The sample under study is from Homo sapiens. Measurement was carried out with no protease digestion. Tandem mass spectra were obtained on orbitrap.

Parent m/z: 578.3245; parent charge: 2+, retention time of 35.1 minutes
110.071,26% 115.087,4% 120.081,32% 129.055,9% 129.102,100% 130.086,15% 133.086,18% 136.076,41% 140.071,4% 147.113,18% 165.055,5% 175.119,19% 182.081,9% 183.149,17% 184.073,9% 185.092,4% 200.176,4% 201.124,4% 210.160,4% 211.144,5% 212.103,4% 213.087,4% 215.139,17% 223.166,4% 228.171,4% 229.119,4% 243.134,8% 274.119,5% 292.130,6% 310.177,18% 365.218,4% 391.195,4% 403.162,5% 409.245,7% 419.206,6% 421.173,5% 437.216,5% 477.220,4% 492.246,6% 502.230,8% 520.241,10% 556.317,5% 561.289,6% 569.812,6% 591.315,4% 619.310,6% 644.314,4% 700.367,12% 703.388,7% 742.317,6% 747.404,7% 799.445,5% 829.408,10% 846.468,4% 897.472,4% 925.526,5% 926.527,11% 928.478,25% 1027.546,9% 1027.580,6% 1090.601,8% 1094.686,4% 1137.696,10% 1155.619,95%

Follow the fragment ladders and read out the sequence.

Precursor record: m/z 578.3245 | charge 2+ | neutral mass 1154.634 Da.

y fragments, read from the C-terminus, starting with one water and one proton (19.018):
y1 147.113: +128.095 = K
y2 310.177: +163.064 = Y
y3 409.245: +99.068 = V
y4 556.317: +147.072 = F
y6 700.367: +144.050 = maybe G + S; order not shown
y7 829.408: +129.041 = E
y8 928.478: +99.070 = V
y9 1027.546: +99.068 = V
Difference between MH+ and the last y ion: 128.10 = K

b ladder from the N-terminus, baseline proton = 1.007:
b2 228.171: +227.164 = maybe K + V; order not shown
b 747.404: +519.233 = an unread stretch
b 846.468: +99.064 = V
Delta mass, final b ion to full peptide (MH+ minus water): 291.16 = maybe K + Y; order not shown

So far the sequence reads KVVE<gap 144.050>FVYK, with masses in place of the unread parts.

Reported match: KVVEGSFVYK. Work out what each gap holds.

144.050: GS, 144.053 by calculation
Peptide mass: 1154.634 Da (calculated).

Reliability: firm
Fragment matches: 147.113 is y1 +K | 310.177 is y2 +Y | 409.245 is y3 +V | 556.317 is y4 +F | 700.367 is y6 +GS | 829.408 is y7 +E | 928.478 is y8 +V | 1027.546 is y9 +V | 228.171 is b2 +KV | 747.404 is b7 | 846.468 is b8 +V | 129.102 is y1-H2O | 130.086 is y1-NH3 | 210.160 is b2-H2O | 211.144 is b2-NH3 | 200.176 is a2 | 569.812 is p-NH3(2+) | 274.119 is internal-GSF-H2O | 292.130 is internal-GSF | 391.195 is internal-GSFV | 421.173 is internal-EGSF | 120.081 is imm. F | 136.076 is imm. Y